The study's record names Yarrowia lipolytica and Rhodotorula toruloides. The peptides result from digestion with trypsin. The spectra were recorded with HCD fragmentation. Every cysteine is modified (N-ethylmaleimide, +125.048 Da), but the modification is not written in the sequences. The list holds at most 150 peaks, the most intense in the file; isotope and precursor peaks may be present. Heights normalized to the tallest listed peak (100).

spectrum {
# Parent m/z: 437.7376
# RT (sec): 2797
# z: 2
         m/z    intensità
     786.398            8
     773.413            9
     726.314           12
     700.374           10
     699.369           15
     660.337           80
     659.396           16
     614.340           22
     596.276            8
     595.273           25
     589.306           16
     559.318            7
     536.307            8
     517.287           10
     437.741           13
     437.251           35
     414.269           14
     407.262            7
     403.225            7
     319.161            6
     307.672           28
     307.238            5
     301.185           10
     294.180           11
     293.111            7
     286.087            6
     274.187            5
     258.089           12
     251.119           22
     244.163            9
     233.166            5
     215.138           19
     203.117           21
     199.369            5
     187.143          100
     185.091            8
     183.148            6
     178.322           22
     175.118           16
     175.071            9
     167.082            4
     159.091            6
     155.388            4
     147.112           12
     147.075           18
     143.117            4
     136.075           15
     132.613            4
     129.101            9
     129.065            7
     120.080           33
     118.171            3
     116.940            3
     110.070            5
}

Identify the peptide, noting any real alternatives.
TIMDIGPK, probability 0.98

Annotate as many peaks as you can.
y1 +K 147.112
y2 +P 244.163
y3 +G 301.185
y4 +I 414.269
y6 +MD 660.337
y7 +I 773.413
b2 +TI 215.138
y1-H2O 129.101
a2 187.143

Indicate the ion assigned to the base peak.
The signal at m/z 187.143 is annotated a2: the first 2 residues (TI), charge 1+, minus CO.

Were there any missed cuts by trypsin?
No, none.

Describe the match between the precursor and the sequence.
Calc. m/z 437.7388, error -2.7 ppm.